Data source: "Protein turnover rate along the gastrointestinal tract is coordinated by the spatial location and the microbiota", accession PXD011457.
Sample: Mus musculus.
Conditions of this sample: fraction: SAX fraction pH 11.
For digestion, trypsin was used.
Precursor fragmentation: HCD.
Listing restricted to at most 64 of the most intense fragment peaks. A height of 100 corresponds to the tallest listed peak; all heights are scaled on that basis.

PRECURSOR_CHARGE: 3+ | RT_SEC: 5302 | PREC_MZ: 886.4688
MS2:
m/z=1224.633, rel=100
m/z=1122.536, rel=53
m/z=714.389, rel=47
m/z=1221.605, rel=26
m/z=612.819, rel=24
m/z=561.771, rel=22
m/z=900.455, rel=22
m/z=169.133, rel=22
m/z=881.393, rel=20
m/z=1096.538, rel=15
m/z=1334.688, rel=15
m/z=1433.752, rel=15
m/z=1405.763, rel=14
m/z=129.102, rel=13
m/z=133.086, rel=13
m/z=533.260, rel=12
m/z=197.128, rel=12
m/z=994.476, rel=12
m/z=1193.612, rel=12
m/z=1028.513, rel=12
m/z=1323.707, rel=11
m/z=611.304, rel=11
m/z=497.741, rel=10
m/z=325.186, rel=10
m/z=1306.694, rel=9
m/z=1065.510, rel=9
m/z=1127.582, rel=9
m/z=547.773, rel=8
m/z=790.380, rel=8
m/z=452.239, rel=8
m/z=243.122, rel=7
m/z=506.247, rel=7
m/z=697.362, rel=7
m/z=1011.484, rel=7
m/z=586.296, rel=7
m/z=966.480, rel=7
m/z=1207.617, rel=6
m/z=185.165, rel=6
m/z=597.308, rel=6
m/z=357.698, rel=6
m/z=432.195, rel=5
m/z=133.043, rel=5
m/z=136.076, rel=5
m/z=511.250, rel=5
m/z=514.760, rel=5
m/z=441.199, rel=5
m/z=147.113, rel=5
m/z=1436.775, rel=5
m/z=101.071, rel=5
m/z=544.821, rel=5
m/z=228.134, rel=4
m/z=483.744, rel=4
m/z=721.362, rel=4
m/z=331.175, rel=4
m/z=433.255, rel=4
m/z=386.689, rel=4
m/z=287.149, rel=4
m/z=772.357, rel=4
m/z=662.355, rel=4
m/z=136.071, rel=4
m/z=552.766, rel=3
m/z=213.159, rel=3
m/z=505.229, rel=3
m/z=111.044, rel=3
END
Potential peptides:
1. RYLGGSSC[+57.0215]IAGVLVPVQGEPGRQEK 99%
Modified residues: carbamidomethylation on C8
Calculated monoisotopic mass: 2656.3755 Da
Mass error: +3.4 ppm
Explained intensity: 86%
Bonds covered: 14 of 24
Precursor neutral mass: 2656.385 Da
Order taken from the database: R1-L3, G4-S7, G18-E19, P20-E24
Peak annotations: 101.071 -> immonium Q, 129.102 -> y1-H2O, 133.043 -> immonium C(cam), 136.076 -> immonium Y, 147.113 -> y1, 169.133 -> int VP-CO, 185.165 -> int VL-CO, 197.128 -> int VP, 213.159 -> int VL, 228.134 -> int VQ, 325.186 -> int PVQ, 357.698 -> y6^2+, 432.195 -> b8-H2O^2+, 433.255 -> b3, 441.199 -> b8^2+, 497.741 -> b9^2+, 506.247 -> y9-NH3^2+, 511.250 -> int PVQGE, 514.760 -> y9^2+, 533.260 -> b10^2+, 552.766 -> b11-H2O^2+, 561.771 -> b11^2+, 611.304 -> b12^2+, 612.819 -> y11^2+, 662.355 -> y12^2+, 697.362 -> y6-NH3, 714.389 -> y6, 721.362 -> b7, 881.393 -> b8, 900.455 -> y8, 966.480 -> a9, 994.476 -> b9, 1011.484 -> y9-NH3, 1028.513 -> y9, 1065.510 -> b10, 1122.536 -> b11, 1127.582 -> y10, 1193.612 -> a12, 1207.617 -> y11-NH3, 1221.605 -> b12, 1224.633 -> y11, 1306.694 -> a13, 1323.707 -> y12, 1334.688 -> b13, 1405.763 -> a14, 1433.752 -> b14, 1436.775 -> y13